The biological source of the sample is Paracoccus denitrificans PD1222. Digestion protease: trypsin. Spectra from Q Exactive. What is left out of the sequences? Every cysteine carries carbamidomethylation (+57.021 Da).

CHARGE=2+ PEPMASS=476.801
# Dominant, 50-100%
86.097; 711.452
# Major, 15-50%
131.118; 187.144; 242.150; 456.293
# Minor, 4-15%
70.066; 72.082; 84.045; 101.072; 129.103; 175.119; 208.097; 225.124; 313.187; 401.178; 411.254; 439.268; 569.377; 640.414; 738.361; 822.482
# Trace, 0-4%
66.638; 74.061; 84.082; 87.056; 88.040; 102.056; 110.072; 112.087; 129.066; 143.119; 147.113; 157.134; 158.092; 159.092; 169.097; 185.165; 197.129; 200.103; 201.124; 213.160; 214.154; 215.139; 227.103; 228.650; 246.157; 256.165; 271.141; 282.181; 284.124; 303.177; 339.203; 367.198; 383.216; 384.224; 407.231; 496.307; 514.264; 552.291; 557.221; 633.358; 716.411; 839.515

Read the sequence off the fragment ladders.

The 2+ precursor ion, m/z 476.801, has neutral mass 951.587 Da.

y series, C-terminal end first, starting from the mass of water plus a proton (19.018):
y1 175.119: +156.101 = R
y(n) 456.293: +281.174 = a stretch that the mass alone does not identify
y(n) 569.377: +113.084 = L/I
y(n) 640.414: +71.037 = A
y(n) 711.452: +71.038 = A
y(n) 839.515: +128.063 = Q
Remaining mass between the last y ion and MH+: 113.08 = L/I

Here is the b series, read from the N-terminus and starting from a proton (1.007):
b2 242.150: +241.143 = a gap that fits L/I + Q (order open)
b3 313.187: +71.037 = A
b4 384.224: +71.037 = A

What the steps support is LQAAL[281.174 Da]R; they leave the rest open. L stands for leucine or isoleucine, which have the same mass.

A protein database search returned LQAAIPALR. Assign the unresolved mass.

PAL weighs 281.174, for the gap of 281.174.
Calculated mass 951.587 Da; observed 951.587 Da.

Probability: 99%
Explained peaks: [(175.12, "y1 +R"), (456.29, "y4 +PAL"), (228.65, "y4^2"), (569.38, "y5 +I"), (640.41, "y6 +A"), (711.45, "y7 +A"), (839.52, "y8 +Q"), (242.15, "b2 +LQ"), (313.19, "b3 +A"), (384.22, "b4 +A"), (158.09, "y1-NH3"), (439.27, "y4-NH3"), (822.48, "y8-NH3"), (225.12, "b2-NH3"), (367.20, "b4-NH3"), (214.15, "a2"), (169.10, "internal PA"), (200.10, "internal QA"), (256.17, "internal AAI"), (271.14, "internal QAA"), (282.18, "internal AIP"), (70.07, "P immonium"), (84.05, "Q-NH3 immonium"), (86.10, "L/I immonium"), (101.07, "Q immonium"), (112.09, "R-NH3 immonium")]
Further peaks fit a co-eluting peptide: RDELQSAIDGWHIAHR (4+), giving y3 383.22, b3 401.18, b4 514.26, y5 633.36